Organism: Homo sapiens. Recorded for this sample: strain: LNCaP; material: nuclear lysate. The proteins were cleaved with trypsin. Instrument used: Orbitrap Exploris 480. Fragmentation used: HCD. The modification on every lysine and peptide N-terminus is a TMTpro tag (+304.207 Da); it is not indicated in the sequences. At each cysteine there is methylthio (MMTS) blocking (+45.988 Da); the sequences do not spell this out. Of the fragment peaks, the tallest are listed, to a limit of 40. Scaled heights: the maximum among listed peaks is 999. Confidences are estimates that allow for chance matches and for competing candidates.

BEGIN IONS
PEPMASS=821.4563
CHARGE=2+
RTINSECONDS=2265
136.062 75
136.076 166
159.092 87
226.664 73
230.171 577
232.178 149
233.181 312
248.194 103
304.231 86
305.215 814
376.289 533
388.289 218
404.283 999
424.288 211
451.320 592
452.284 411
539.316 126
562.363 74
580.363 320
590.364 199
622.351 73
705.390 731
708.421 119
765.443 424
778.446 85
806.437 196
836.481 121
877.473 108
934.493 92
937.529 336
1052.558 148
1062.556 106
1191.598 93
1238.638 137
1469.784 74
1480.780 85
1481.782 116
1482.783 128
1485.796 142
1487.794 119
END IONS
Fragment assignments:
m/z 451.320: y1
m/z 580.363: y2
m/z 708.421: y3
m/z 765.443: y4
m/z 836.481: y5
m/z 937.529: y6
m/z 1052.558: y7
m/z 1238.638: y8
m/z 404.283: b1
m/z 590.364: b2
m/z 705.390: b3
m/z 806.437: b4
m/z 877.473: b5
m/z 934.493: b6
m/z 1062.556: b7
m/z 1191.598: b8
m/z 376.289: a1
m/z 562.363: a2
m/z 778.446: a4
m/z 159.092: immonium W
m/z 305.215: intact tag
Plausible peptides:
- VWDTAGQEK	99%
Mods: only the fixed ones; Mass error: -2.4 ppm; Intensity explained: 66%; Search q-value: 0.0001; Species: Homo sapiens; Observed mass: 1640.898 Da; Specificity: one end was not made by the enzyme; Residues the ladder does not order: none